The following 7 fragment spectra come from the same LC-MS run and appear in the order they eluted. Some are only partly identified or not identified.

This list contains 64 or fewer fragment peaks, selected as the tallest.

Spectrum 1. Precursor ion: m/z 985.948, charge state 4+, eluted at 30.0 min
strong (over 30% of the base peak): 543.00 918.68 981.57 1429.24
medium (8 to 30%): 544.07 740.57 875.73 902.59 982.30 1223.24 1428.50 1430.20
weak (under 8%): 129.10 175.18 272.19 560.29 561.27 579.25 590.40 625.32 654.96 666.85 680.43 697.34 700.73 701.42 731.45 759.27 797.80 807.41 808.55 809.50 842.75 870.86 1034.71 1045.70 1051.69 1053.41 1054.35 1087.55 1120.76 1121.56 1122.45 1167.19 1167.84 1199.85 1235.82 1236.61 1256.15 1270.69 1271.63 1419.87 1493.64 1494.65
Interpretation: LSLQHTQQNADGQEDGESERNSDGSGDPGRQLTGAER at M+1 - good, 85%; else something unlisted - speculative, 15%
Calculated monoisotopic mass: 3938.7611 Da
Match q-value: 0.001
Order taken from the database: L1-Q4, Q7-A10, D11-D15, G16-E19, R20-G26, P28-E36
Marked peaks: {"543.00": "y10++", "981.57": "prec-H2O++++", "1428.50": "b27++", "1121.56": "b10", "759.27": "y22+++", "1167.19": "y33+++", "1122.45": "b10 M+1", "1087.55": "y31+++", "1034.71": "b19++", "1493.64": "y29-H2O++", "1199.85": "y11", "175.18": "y1", "579.25": "b5", "680.43": "b6"}

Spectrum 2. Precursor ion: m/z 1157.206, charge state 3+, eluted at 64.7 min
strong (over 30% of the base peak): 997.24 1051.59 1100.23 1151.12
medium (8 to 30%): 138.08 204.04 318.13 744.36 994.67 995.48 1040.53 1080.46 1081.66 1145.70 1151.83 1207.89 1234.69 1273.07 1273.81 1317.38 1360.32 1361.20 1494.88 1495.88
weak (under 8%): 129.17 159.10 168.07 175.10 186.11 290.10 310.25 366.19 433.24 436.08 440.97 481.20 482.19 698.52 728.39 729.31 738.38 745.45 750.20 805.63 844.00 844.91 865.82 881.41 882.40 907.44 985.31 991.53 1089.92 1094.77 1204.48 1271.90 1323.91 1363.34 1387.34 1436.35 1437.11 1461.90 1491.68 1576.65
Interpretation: WMYPGDGPLQSNDKEQLQAGWSVHPGAQTDR at M+1 - good, 85%; else something unlisted - speculative, 15%
Calculated monoisotopic mass: 3467.5953 Da
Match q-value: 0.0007
Order taken from the database: W1-M2, P4-D6, G7-Q10, S11-A19, G20-V23, P25-D30
Marked peaks: {"997.24": "y28+++", "1051.59": "y29+++", "1151.12": "prec-H2O+++", "1494.88": "y28++", "1360.32": "y25++", "318.13": "b2", "1145.70": "b10", "744.36": "y7", "1080.46": "b19++", "1363.34": "b24++", "1491.68": "y14-H2O", "481.20": "b3", "745.45": "y7 M+1", "881.41": "y8", "175.10": "y1", "750.20": "b6", "882.40": "y8 M+1"}

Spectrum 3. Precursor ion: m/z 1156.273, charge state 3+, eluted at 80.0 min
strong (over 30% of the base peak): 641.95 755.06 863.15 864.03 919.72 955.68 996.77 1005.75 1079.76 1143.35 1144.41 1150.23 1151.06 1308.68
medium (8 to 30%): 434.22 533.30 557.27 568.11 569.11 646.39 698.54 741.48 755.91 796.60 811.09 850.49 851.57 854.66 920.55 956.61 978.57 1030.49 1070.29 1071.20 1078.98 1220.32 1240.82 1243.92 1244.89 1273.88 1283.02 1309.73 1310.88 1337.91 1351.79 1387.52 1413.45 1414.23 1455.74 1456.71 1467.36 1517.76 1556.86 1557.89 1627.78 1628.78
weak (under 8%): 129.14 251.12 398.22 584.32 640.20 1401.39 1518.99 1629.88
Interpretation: RGPESLPVGHHDIITDIATFQTTQGFIVTASR at M+2 - firm, 98%
Calculated monoisotopic mass: 3463.7848 Da
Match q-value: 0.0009
Order taken from the database: R1-L6, P7-H10, T15-D16, G25-F26, T29-R32
Marked peaks: {"863.15": "b16++", "919.72": "b17++", "641.95": "b12++", "755.06": "b14++", "996.77": "b19-H2O++", "1308.68": "y12", "1143.35": "b21++", "1005.75": "b19++", "698.54": "b13++", "1309.73": "y12 M+1", "1070.29": "b20-H2O++", "434.22": "y4", "850.49": "y8", "1030.49": "b10", "978.57": "y9", "1078.98": "b20++", "533.30": "y5", "646.39": "y6", "1455.74": "y13", "1557.89": "b29-H2O++", "1628.78": "y15 M+1", "851.57": "y8 M+1", "1413.45": "y26++", "1556.86": "y14", "1627.78": "y15", "1401.39": "b26-H2O++", "584.32": "b11++", "640.20": "b6", "129.14": "a1"}

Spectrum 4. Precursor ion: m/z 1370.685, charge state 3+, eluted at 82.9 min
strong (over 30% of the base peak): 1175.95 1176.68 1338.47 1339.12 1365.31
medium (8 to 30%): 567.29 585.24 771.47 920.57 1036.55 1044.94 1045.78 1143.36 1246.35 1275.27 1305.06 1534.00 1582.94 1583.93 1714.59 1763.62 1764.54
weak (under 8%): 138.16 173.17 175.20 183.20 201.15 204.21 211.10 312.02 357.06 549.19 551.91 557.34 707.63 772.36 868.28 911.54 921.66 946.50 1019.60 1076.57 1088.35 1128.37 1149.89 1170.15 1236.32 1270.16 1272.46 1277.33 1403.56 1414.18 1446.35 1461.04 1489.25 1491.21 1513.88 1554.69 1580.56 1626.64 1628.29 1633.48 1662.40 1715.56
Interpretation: TVSSPIPYTPSPSSSRPIS(ph)PGLSYASHTVGFTPPTSLTR - tentative, 40%; else TVSSPIPYTPS(ph)PSSSRPISPGLSYASHTVGFTPPTSLTR - speculative, 25%; else TVSSPIPYTPSPSSS(ph)RPISPGLSYASHTVGFTPPTSLTR - speculative, 10%; else TVSSPIPYTPSPSS(ph)SRPISPGLSYASHTVGFTPPTSLTR - speculative, 10%; else something unlisted - speculative, 15%
Marked peaks for the leading candidate: {"1338.47": "prec-H3PO4+++", "1175.95": "y33+++ or y11", "1246.35": "y35+++ or b37-H3PO4+++", "1044.94": "y20++", "1275.27": "y36+++", "1763.62": "y33++", "567.29": "b6-H2O", "771.47": "y7", "1534.00": "y30-H3PO4++ or y29++", "1582.94": "y30++", "585.24": "b6", "1714.59": "y33-H3PO4++ or y32++", "357.06": "b4-H2O", "772.36": "y7 M+1", "1076.57": "y10", "1270.16": "b24++", "1019.60": "y9", "946.50": "b9", "911.54": "y17++", "1633.48": "y31++", "201.15": "b2", "557.34": "a6", "173.17": "a2", "183.20": "b2-H2O", "175.20": "y1", "707.63": "y13++"}

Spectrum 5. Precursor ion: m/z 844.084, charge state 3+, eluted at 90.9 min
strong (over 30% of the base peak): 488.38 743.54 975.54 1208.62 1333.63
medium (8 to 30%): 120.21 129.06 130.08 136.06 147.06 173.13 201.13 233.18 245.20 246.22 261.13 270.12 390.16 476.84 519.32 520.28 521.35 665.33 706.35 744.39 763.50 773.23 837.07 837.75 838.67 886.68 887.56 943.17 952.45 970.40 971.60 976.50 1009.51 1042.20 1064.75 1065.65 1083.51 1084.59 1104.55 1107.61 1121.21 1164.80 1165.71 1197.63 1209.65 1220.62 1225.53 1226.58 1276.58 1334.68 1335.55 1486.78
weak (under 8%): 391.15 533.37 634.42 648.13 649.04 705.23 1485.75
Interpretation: KSNMGFGFTIIGGDEPDEFLQVK at M+1 - firm, 98%
Calculated monoisotopic mass: 2528.2257 Da
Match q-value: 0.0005
Order taken from the database: K1-F6, G7-T9, G13-D14, P16-D17, F19-Q21
Marked peaks: {"975.54": "y8", "1333.63": "y12", "488.38": "y8++", "1083.51": "b10", "976.50": "y8 M+1", "970.40": "b9", "1334.68": "y12 M+1", "1084.59": "b10 M+1", "1104.55": "y9", "952.45": "b9-H2O", "147.06": "y1", "837.75": "prec-H2O+++", "1276.58": "y11", "763.50": "y6", "129.06": "y1-H2O", "246.22": "y2", "665.33": "b6", "120.21": "immonium F", "705.23": "b7-NH3", "533.37": "b10-H2O++", "634.42": "y5"}

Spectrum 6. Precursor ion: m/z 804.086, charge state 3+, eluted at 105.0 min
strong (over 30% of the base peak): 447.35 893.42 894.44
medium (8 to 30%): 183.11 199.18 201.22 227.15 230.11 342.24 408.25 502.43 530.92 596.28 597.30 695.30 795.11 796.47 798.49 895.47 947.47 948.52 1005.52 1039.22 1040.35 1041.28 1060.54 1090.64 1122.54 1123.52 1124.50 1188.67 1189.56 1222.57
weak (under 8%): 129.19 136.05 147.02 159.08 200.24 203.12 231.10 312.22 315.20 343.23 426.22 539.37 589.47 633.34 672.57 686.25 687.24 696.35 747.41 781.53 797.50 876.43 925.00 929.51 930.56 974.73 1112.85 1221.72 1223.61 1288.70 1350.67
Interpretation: LLDFGSLSNLQVTQ(deam)PTVGMNFK - tentative, 45%; else LLDFGSLSNLQ(deam)VTQPTVGMNFK - speculative, 30%; else LLDFGSLSNLQVTQPTVGMNFK at M+1 - speculative, 15%
Marked peaks for the leading candidate: {"893.42": "y8", "894.44": "y8 M+1", "447.35": "y8++", "1123.52": "y10", "199.18": "a2", "596.28": "y5", "342.24": "b3", "227.15": "b2", "947.47": "b9", "530.92": "b10++", "695.30": "y6", "1060.54": "b10", "1005.52": "y9-NH3", "796.47": "y7", "1124.50": "y10 M+1", "1222.57": "y11", "408.25": "y3", "597.30": "y5 M+1", "1188.67": "b11", "633.34": "b6", "929.51": "b9-H2O", "876.43": "y8-NH3", "539.37": "y4", "147.02": "y1", "1223.61": "y11 M+1", "696.35": "y6 M+1", "1350.67": "y12"}

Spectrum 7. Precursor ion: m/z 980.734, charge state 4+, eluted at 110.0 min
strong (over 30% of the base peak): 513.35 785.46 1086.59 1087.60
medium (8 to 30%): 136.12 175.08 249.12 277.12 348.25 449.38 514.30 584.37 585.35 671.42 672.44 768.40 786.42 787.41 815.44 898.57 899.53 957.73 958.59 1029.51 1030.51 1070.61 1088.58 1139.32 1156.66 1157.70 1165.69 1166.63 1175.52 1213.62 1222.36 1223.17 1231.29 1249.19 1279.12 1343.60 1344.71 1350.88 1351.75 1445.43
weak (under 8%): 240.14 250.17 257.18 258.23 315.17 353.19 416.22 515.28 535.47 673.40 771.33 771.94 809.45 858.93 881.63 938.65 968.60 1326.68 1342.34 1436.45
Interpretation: YLATYSNTDSHISFWQMNTSLLGSIGMLNSAPQLR at M+3 - good, 85%; else something unlisted - speculative, 15%
Calculated monoisotopic mass: 3915.8924 Da
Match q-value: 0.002
Order taken from the database: Y1-L2, Y5-L21, G23-I25, G26-M27, Q33-L34
Marked peaks: {"513.35": "y4", "785.46": "y7", "1086.59": "y10", "1087.60": "y10 M+1", "584.37": "y5", "786.42": "y7 M+1", "249.12": "a2", "514.30": "y4 M+1", "671.42": "y6", "898.57": "y8", "277.12": "b2", "1165.69": "b20-H2O++", "136.12": "immonium Y", "1343.60": "y13", "899.53": "y8 M+1", "1029.51": "b9 or y9", "672.44": "y6 M+1", "1350.88": "b24-H2O++", "585.35": "y5 M+1", "1344.71": "y13 M+1", "1231.29": "b21++", "348.25": "b3", "768.40": "y7-NH3", "175.08": "y1", "449.38": "b4", "881.63": "y8-NH3", "257.18": "y4++", "1326.68": "y13-NH3", "416.22": "y3"}

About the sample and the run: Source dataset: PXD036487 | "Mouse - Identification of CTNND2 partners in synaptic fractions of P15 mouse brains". Sample organism: Mus musculus. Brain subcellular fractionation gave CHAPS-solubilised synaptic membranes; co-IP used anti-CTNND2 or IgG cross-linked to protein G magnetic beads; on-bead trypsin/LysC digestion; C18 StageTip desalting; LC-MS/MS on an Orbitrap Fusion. Peptides were generated by digestion with trypsin. Recorded with HCD fragmentation (instrument: Orbitrap Fusion). Fragment tolerance: 0.5 m/z.